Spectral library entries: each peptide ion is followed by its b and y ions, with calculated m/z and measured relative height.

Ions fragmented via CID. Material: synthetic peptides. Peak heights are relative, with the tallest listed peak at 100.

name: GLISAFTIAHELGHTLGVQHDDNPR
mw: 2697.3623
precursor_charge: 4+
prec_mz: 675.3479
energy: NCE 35
mz: [251.124, 272.172, 284.197, 294.467, 308.638, 327.490, 346.497, 371.229, 377.167, 384.191, 386.215, 417.874, 441.197, 442.266, 463.560, 482.568, 483.261, 501.242, 506.285, 519.242, 520.262, 554.638, 563.276, 570.806, 573.646, 575.784, 589.334, 608.963, 616.269, 626.307, 627.348, 649.355, 655.859, 670.336, 690.382, 694.837, 695.041, 704.019, 723.348, 724.388, 733.383, 753.042, 753.327, 771.726, 774.912, 776.721, 779.890, 803.466, 805.732, 809.740, 831.454, 843.426, 844.411, 859.965, 881.121, 881.386, 909.499, 912.940, 948.459, 973.528, 980.454, 1005.001, 1011.562, 1037.476, 1055.525, 1099.571, 1129.059, 1140.605, 1150.560, 1157.085, 1164.578, 1253.689, 1310.710]
intensity: [0.2, 0.4, 2.5, 0.4, 0.2, 0.3, 0.1, 1.6, 1.7, 0.3, 2.3, 0.1, 0.6, 1.9, 1.9, 0.8, 0.8, 2.5, 0.5, 1.8, 1.9, 0.5, 1.9, 1.6, 1.1, 2.3, 1.7, 6.7, 3.1, 4.8, 2.0, 0.8, 2.2, 0.1, 0.9, 2.4, 2.4, 16.0, 4.7, 3.2, 3.1, 43.6, 43.6, 4.3, 0.9, 21.9, 3.2, 1.1, 100.0, 2.4, 1.3, 54.5, 25.3, 0.9, 1.1, 1.1, 2.4, 2.3, 3.3, 2.4, 0.4, 1.7, 0.3, 0.7, 0.8, 0.2, 0.4, 0.8, 0.4, 0.1, 0.2, 0.4, 0.2]
ion: ["y4++", "y2", "b3", "y7+++", "y5++", "y8+++", "y9+++", "b4", "y6++", "y10+++", "y3", "y11+++", "y7++", "b5", "y12+++", "y13+++", "b14+++", "y4", "b10++", "y9++", "y14+++", "b16+++", "y15+++", "b11++", "b17+++", "y10++", "b6", "y16+++", "y5", "y11++", "b12++", "b19+++", "b13++", "y18+++", "b7", "y12++", "b20+++", "y19+++", "y13++", "b14++", "b21+++", "y20+++", "y6", "b22+++", "b15++", "y21+++", "y14++", "b8", "y22+++", "b23+++", "b16++", "y23+++", "y15++", "b17++", "y24+++", "y7", "b18++", "y16++", "y17++", "b19++", "y8", "y18++", "b10", "y9", "y19++", "b21++", "y20++", "b11", "y10", "b22++", "y21++", "b12", "b13"]

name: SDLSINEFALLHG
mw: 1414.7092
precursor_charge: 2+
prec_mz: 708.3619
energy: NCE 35
mz: [203.066, 213.098, 316.150, 326.182, 329.190, 393.711, 403.182, 439.266, 507.274, 510.303, 516.266, 607.332, 630.309, 657.372, 664.846, 670.846, 759.352, 786.414, 900.457, 906.420, 977.457, 1013.541, 1090.542, 1100.573, 1203.626, 1213.658, 1340.684]
intensity: [0.5, 8.8, 8.8, 7.6, 0.2, 0.2, 8.0, 36.4, 2.0, 26.0, 10.2, 45.4, 5.6, 37.3, 5.1, 17.9, 12.1, 20.9, 100.0, 6.9, 17.1, 30.0, 7.3, 46.8, 12.9, 2.9, 0.1]
ion: ["b2", "y2", "b3", "y3", "y6++", "y7++", "b4", "y4", "y9++", "y5", "b5", "y11++", "b6", "y6", "y12++", "b12++", "b7", "y7", "y8", "b8", "b9", "y9", "b10", "y10", "b11", "y11", "b12"]

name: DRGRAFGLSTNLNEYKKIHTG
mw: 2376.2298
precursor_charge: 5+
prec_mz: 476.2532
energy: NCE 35
mz: [177.087, 185.780, 186.103, 214.119, 228.478, 235.126, 243.133, 272.135, 278.651, 282.833, 291.828, 314.146, 320.839, 325.847, 329.157, 342.214, 352.185, 354.521, 363.861, 380.696, 392.535, 401.556, 423.745, 427.230, 430.230, 437.238, 439.570, 480.754, 488.267, 502.263, 511.259, 531.278, 539.958, 545.288, 555.325, 556.295, 588.299, 601.830, 607.988, 608.311, 644.841, 651.010, 658.852, 683.420, 683.701, 688.704, 702.708, 703.363, 709.375, 734.391, 752.891, 760.385, 766.384, 768.073, 846.483, 975.526, 976.011, 1089.569]
intensity: [2.5, 0.8, 0.8, 0.8, 0.9, 0.3, 0.9, 0.5, 0.5, 5.3, 1.2, 0.8, 1.9, 0.4, 2.2, 1.1, 1.6, 2.0, 3.4, 44.5, 2.8, 18.3, 26.5, 2.3, 5.4, 100.0, 23.9, 19.9, 8.3, 6.4, 2.7, 35.7, 2.1, 65.3, 6.0, 3.9, 98.0, 96.3, 3.1, 2.5, 7.4, 15.5, 93.8, 2.5, 2.5, 0.4, 0.8, 0.4, 19.5, 0.2, 2.4, 0.6, 1.2, 0.3, 0.9, 0.1, 0.1, 0.2]
ion: ["y2", "y5+++", "b5+++", "y4++", "y6+++", "b6+++", "b4++", "b2", "b5++", "y7+++", "b8+++", "y3", "b9+++", "y8+++", "b3", "y6++", "b6++", "b10+++", "y9+++", "b7++", "b11+++", "y10+++", "y7++", "y4", "b12+++", "b8++", "y11+++", "b9++", "y8++", "y13+++", "b14+++", "b10++", "y14+++", "y9++", "y5", "b5", "b11++", "y10++", "y16+++", "b16+++", "b12++", "b17+++", "y11++", "y6", "y18+++", "b18+++", "y19+++", "b6", "y12++", "b19+++", "y13++", "b7", "b14++", "b20+++", "y7", "y8", "b17++", "y9"]

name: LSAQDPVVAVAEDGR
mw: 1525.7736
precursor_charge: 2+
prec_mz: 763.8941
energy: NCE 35
mz: [232.140, 272.160, 347.167, 359.180, 400.219, 458.248, 476.210, 506.775, 515.246, 547.247, 564.288, 612.299, 628.318, 646.315, 663.836, 707.352, 711.367, 717.353, 810.436, 816.421, 881.473, 915.489, 980.541, 1012.542, 1051.578, 1127.569, 1180.621, 1255.628, 1295.648, 1326.665, 1352.669, 1413.697]
intensity: [2.9, 0.8, 3.3, 0.4, 5.7, 0.7, 9.7, 2.1, 30.5, 45.5, 1.2, 1.1, 6.5, 20.4, 23.2, 6.2, 10.1, 43.3, 17.9, 19.7, 8.3, 4.1, 19.9, 100.0, 3.2, 34.4, 3.0, 4.1, 4.0, 2.1, 0.4, 0.2]
ion: ["y2", "b3", "y3", "y7++", "b4", "y9++", "y4", "y10++", "b5", "y5", "y11++", "b6", "y12++", "y6", "y13++", "y14++", "b7", "y7", "b8", "y8", "b9", "y9", "b10", "y10", "b11", "y11", "b12", "y12", "b13", "y13", "b14", "y14"]

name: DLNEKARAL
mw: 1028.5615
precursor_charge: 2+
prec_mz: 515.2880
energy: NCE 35
mz: [203.139, 229.118, 279.690, 300.653, 336.172, 343.161, 344.211, 359.240, 401.233, 414.222, 430.277, 449.741, 457.775, 472.204, 558.372, 600.299, 671.336, 687.415, 801.458, 827.437, 898.474]
intensity: [1.6, 6.5, 1.7, 0.7, 1.0, 5.6, 4.8, 13.4, 63.2, 20.5, 39.5, 21.4, 100.0, 10.0, 34.0, 1.1, 3.8, 17.7, 16.6, 1.6, 0.4]
ion: ["y2", "b2", "y5++", "b5++", "b6++", "b3", "y6++", "y3", "y7++", "b7++", "y4", "b8++", "y8++", "b4", "y5", "b5", "b6", "y6", "y7", "b7", "b8"]

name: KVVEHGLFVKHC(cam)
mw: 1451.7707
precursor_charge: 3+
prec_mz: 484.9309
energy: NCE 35
mz: [164.123, 179.048, 228.171, 272.139, 297.174, 316.107, 325.685, 327.239, 345.673, 382.227, 402.215, 430.726, 444.202, 455.761, 456.282, 499.255, 505.295, 543.271, 563.777, 569.343, 593.341, 613.311, 637.872, 650.362, 662.845, 690.339, 763.446, 803.423, 860.445, 910.515, 997.504, 1009.583, 1126.546, 1137.678]
intensity: [0.1, 12.9, 1.4, 0.9, 4.5, 16.2, 6.3, 1.6, 7.8, 11.3, 3.9, 12.2, 8.5, 6.0, 9.3, 13.8, 4.5, 15.1, 6.6, 3.8, 6.7, 69.4, 10.1, 3.1, 100.0, 29.0, 2.3, 4.0, 6.1, 2.0, 0.4, 4.3, 0.3, 1.2]
ion: ["b3++", "y1", "b2", "y4++", "b5++", "y2", "b6++", "b3", "y5++", "b7++", "y6++", "y7++", "y3", "b8++", "b4", "y8++", "b9++", "y4", "y9++", "b10++", "b5", "y10++", "b11++", "b6", "y11++", "y5", "b7", "y6", "y7", "b8", "y8", "b9", "y9", "b10"]

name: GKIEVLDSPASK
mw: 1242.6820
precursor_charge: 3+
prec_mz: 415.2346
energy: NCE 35
mz: [147.113, 153.095, 186.124, 201.621, 234.145, 245.137, 264.163, 299.208, 302.650, 305.182, 320.705, 359.193, 378.219, 402.235, 421.735, 428.250, 470.261, 473.248, 489.267, 505.779, 527.319, 529.790, 549.295, 593.838, 604.294, 640.403, 717.378, 755.430, 816.446, 842.462, 945.489]
intensity: [2.4, 0.1, 5.4, 6.8, 1.5, 7.0, 7.0, 1.8, 11.7, 2.4, 100.0, 33.3, 24.4, 15.7, 2.2, 11.5, 5.1, 2.5, 19.0, 1.1, 54.9, 10.1, 2.7, 4.1, 80.7, 11.5, 4.1, 2.6, 0.1, 1.1, 0.1]
ion: ["y1", "y3++", "b2", "y4++", "y2", "y5++", "b5++", "b3", "y6++", "y3", "b6++", "y7++", "b7++", "y4", "b8++", "b4", "b9++", "y9++", "y5", "b10++", "b5", "y10++", "b11++", "y11++", "y6", "b6", "y7", "b7", "y8", "b8", "y9"]